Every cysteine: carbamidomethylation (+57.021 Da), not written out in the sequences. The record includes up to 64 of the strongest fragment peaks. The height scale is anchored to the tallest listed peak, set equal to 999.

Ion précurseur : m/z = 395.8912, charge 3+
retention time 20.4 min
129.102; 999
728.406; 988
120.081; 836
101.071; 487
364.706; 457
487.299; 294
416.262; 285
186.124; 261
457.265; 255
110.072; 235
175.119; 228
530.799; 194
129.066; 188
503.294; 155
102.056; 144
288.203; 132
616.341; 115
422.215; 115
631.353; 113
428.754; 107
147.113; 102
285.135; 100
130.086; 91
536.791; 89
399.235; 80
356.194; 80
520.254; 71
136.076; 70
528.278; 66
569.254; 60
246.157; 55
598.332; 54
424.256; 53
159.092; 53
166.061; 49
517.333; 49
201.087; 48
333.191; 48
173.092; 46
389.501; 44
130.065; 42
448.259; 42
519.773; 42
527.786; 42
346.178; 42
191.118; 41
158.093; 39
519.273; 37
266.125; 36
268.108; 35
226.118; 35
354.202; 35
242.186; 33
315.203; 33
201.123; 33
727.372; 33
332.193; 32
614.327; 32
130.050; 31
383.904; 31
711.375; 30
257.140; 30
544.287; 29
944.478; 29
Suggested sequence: IKAEQEAQLR - very strong, 99%
Mods: none | Theoretical neutral mass: 1184.6513 Da | Precursor error: +0.4 ppm | Explained intensity: 25% | Backbone bonds with an ion: 7 of 9 | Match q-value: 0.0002 | Protein match: Guanylate-binding protein 5 (Gbp5, Q8CFB4) | Precursor neutral mass: 1184.652 Da | Order taken from the database: A3-Q5
Fragment matches:
- 101.071: Imm-Q
- 487.299: y4
- 416.262: y3
- 175.119: y1
- 102.056: Imm-E
- 288.203: y2
- 616.341: y5
- 536.791: y9^2+
- 399.235: y3-NH3
- 528.278: y9-NH3^2+
- 598.332: y5-H2O
- 424.256: b4-H2O
- 527.786: y9-H2O^2+
- 158.093: y1-NH3
- 242.186: b2
- 727.372: y6-NH3
- 944.478: y8

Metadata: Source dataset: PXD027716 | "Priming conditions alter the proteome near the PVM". Sample organism: Mus musculus. Conditions of this sample: strain: T. gondii ME49 expressing GFP and luciferase; material: bone marrow-derived dendritic cells; treatment: Toxoplasma gondii infection; time: 2 h post-infection. Proteolysis: trypsin. Instrument: Q Exactive HF, HCD.